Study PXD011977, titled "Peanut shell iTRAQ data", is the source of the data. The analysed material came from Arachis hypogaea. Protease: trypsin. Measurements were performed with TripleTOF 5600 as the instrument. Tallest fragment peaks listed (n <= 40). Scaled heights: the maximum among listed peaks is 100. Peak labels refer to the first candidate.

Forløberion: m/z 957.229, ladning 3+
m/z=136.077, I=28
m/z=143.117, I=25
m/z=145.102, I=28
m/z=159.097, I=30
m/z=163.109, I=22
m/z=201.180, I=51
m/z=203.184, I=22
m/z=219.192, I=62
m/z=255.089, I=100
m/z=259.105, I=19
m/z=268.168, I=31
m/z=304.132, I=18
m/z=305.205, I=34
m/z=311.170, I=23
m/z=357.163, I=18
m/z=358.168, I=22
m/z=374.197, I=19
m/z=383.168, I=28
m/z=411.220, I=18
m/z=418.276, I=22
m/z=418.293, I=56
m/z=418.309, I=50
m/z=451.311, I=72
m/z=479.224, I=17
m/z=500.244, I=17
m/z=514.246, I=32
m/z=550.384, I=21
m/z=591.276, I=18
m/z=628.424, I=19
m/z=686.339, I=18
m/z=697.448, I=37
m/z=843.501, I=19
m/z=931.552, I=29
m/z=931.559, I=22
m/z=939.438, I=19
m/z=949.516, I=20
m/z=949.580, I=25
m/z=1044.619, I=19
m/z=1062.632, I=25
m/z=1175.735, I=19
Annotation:
- y1 +K[+304.2054], 451.311
- y2 +V, 550.384
- y3 +F, 697.448
- b1 +[+304.2054]-I, 418.293
- b3 +PL, 628.424
- b6 +YGT, 949.580
- b7 +L, 1062.632
- b8 +I, 1175.735
- b6-18, 931.552
- b7-18, 1044.619
- Y immonium, 136.077
What it could be:
  [+304.2054]-IPLYGTLIGLINLENEDFVK[+304.2054] - 0.90
PTMs: an iTRAQ 8-plex tag on the N-terminus and an iTRAQ 8-plex tag on K20; Elemental formula: C120[13C]14H217N29[15N]2O37; Calculated monoisotopic mass: 2868.6462 Da; Intensity explained: 30%; Cleavages seen: 8 of 19; Order taken from the database: P2-L3, Y4-T6, G9-D17